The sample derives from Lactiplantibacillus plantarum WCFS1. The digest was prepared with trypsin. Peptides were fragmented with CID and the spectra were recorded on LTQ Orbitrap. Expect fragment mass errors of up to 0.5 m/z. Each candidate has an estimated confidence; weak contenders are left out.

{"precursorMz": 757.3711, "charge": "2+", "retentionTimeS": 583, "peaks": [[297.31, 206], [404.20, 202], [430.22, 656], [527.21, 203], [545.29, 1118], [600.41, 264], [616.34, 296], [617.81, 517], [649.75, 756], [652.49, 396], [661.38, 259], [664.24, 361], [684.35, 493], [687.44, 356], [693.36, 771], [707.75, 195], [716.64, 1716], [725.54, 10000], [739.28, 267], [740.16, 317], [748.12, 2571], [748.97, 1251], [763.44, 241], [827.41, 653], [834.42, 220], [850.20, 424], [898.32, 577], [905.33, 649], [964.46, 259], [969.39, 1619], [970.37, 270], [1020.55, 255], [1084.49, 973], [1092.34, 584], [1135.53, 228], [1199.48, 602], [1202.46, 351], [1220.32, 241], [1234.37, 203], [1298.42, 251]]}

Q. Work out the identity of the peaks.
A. y5 664.24; y6 +Y 827.41; y7 +A 898.32; y8 +A 969.39; y9 +D 1084.49; y10 +D 1199.48; y10^2+ 600.41; y11 +V 1298.42; y11^2+ 649.75; b4 430.22; b5 +D 545.29; b6 +A 616.34; b7 +A 687.44; b8 +Y 850.20; b9 +N 964.46; b10 +K 1092.34; y3-H2O 404.20; b3-H2O 297.31; b5-H2O 527.21; b11-H2O 1202.46; precursor-H2O^2+ 748.12; y8 isotope 970.37

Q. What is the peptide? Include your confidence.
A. SKVDDAAYNKQM(+15.99)K (99%)

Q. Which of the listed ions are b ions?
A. b4, b5, b6, b7, b8, b9 and b10.